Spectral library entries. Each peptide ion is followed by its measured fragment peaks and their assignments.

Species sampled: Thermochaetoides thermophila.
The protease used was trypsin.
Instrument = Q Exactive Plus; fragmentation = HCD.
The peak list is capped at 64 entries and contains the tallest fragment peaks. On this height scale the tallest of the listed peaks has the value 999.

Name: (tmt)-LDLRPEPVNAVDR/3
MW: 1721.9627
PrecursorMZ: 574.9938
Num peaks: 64
110.071 96
112.087 24 Imm-R-NH3
120.081 34
136.075 44
158.092 30 y1-NH3+
173.465 59
175.119 271 y1+
227.102 35 internal PE
230.170 136 intact tag
248.180 152
253.165 58
270.192 41 internal LR
273.119 27 y2-NH3+
343.253 45 b1+
364.236 95 b4++
376.275 93
385.711 25 y7++
386.296 25
433.296 98
434.235 72
457.277 23
458.280 676 b2+
463.286 46
473.326 32
475.507 62
475.758 41
477.284 118 b6++
477.323 61
493.265 27
496.287 35 internal LRPE
498.757 22 y9++
520.328 110
547.320 31
571.368 41 b3+
572.660 40
588.394 24
612.892 22
615.674 50
627.671 26
632.366 90 b9++
633.350 999 y11++
633.675 120
644.383 33
653.887 65
657.352 44
667.885 95 b10++
673.363 23 y6+
710.439 104 b4-NH3+
717.420 51 b11++
718.933 27
739.377 22
747.450 44
757.468 22
759.427 40
770.414 288 y7+
774.932 272 b12++
782.928 22
783.426 103
783.930 154
784.432 199
799.434 22
936.536 35 b6-NH3+
996.509 225 y9+
1091.582 44
Confidence: near certain

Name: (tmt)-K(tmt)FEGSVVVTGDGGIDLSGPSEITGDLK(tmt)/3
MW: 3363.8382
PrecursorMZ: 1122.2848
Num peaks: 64
149.529 73
149.535 88
149.541 144
149.548 182
149.554 471
149.562 271
149.567 226
149.574 124
149.580 70
173.467 278
230.170 147 intact tag
314.134 70 internal PSE
376.274 336 y1+
489.359 524 y2+
504.295 154 b5++
539.835 164
553.331 68
553.833 534 b6++
587.427 106 b1+
589.370 102
594.838 67 y9++
602.867 77
603.366 769 b7++
604.379 118 y3+
616.255 81
652.401 88
652.901 541 b8++
660.402 71
661.407 440 y4+
703.425 280 b9++
731.937 65 b10++
762.454 926 y5+
788.947 78
789.448 532 b11++
817.958 245 b12++
845.969 97
846.471 637 b13++
863.542 136 b3+
875.538 440 y6+
889.013 153
903.012 219 b14++
951.520 137 b15-H2O++
960.026 94
960.525 999 b15++
1003.574 79
1004.583 167 y7+
1007.590 108 b5+
1017.070 183 b16++
1051.579 98 b17-H2O++
1060.581 122 b17++
1078.663 80 a6+
1080.090 69 b18-H2O++
1091.609 112 y8+
1106.658 349 b6+
1188.666 400 y9+
1205.729 374 b7+
1237.152 70 b21-NH3++
1245.685 654 y10+
1304.794 358 b8+
1332.717 506 y11+
1405.843 129 b9+
1445.790 142 y12+
1560.831 197 y13+
1577.878 69 b11+
Confidence: near certain

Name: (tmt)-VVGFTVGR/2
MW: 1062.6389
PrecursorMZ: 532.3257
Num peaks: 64
112.086 49 Imm-R-NH3
120.080 106 Imm-F
158.092 108 y1-NH3+
172.108 53
173.149 29
173.463 110
173.473 55
175.118 309 y1+
176.159 36
188.159 25
198.087 28
215.113 197 y2-NH3+
230.169 529 intact tag
232.140 49 y2+
248.180 45
301.243 222 a1+
314.182 73 y3-NH3+
329.237 393 b1+
331.209 32 y3+
358.220 50
367.225 43
376.275 152
387.203 28
393.758 31
405.213 25 internal VGFT
415.229 25 y4-NH3+
416.245 26
428.306 159 b2+
432.256 32 y4+
433.295 64
475.341 27
485.328 133 b3+
510.311 127
523.320 105 precursor-H2O++
565.342 52
579.322 26 y5+
589.388 88
604.400 63 a4+
607.361 26
615.866 77
632.395 253 b4+
636.344 265 y6+
675.398 39
689.412 65
704.403 35
705.447 44 a5+
715.432 154 b5-H2O+
723.909 46
732.912 44
733.444 541 b5+
735.413 668 y7+
814.499 55 b6-H2O+
832.511 181 b6+
834.481 241
865.505 27
888.500 48
889.534 177 b7+
891.508 43
892.507 50
904.555 26
905.517 330
906.517 999
908.528 646
909.527 825
Confidence: near certain

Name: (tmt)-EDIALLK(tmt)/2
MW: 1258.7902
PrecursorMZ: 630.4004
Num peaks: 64
110.071 112
120.081 133
136.075 362
173.465 105
175.119 204
193.097 76
230.170 791 intact tag
248.180 249
315.258 70
324.686 200
331.216 90 a1+
343.253 86
359.212 191 b1+
365.237 112
376.275 898 y1+
451.251 683
451.585 428
451.918 142
474.239 999 b2+
489.359 837 y2+
551.309 95
551.646 73
559.329 75 a3+
560.643 95
561.821 98
566.307 172
570.333 106
579.647 115
579.983 138
587.323 338 b3+
600.390 109
602.442 263 y3+
618.402 339
621.396 112 precursor-H2O++
624.673 74
646.378 91
648.371 148
658.360 503 b4+
667.861 165
673.480 440 y4+
676.374 655
704.380 68
732.916 80
752.415 84
767.424 73
771.444 537 b5+
776.430 95
781.468 89
786.564 494 y5+
794.451 71
795.449 85
811.445 76
838.486 210
868.972 151
884.528 351 b6+
901.591 231 y6+
916.387 140
1030.632 160
1100.509 109
1101.507 299
1101.668 268
1102.669 977
1103.516 258
1104.516 274
Confidence: very likely
Runners-up: (tmt)-EDLAILK(tmt) (long shot)